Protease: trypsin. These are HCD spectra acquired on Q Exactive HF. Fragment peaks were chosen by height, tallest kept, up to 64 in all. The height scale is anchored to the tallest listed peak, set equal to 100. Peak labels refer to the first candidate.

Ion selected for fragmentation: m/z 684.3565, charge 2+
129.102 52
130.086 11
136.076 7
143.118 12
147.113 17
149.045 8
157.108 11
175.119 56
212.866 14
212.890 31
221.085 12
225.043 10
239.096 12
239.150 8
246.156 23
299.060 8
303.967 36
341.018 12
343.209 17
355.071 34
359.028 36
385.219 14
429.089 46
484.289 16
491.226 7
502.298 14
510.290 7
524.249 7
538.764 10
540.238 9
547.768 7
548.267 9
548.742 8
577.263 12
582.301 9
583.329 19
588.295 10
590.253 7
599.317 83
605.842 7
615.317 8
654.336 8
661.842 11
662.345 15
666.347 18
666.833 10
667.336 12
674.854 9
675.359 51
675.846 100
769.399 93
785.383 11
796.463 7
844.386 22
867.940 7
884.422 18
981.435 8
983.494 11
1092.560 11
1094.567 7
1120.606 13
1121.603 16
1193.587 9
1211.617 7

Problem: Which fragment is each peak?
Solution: 157.108 -> y1-H2O, 175.119 -> y1, 239.150 -> b2-NH3, 385.219 -> b3, 484.289 -> b4, 538.764 -> b10-H2O^2+, 547.768 -> b10^2+, 548.267 -> y10-NH3^2+, 583.329 -> y5, 588.295 -> b11-H2O^2+, 599.317 -> b5, 675.359 -> p-H2O^2+, 675.846 -> p-NH3^2+, 769.399 -> y7, 785.383 -> b7, 884.422 -> y8, 983.494 -> y9, 1193.587 -> b11, 1211.617 -> y11

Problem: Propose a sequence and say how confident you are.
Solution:
* RVEVN[+0.9840]GEHATVR (confident, 99%)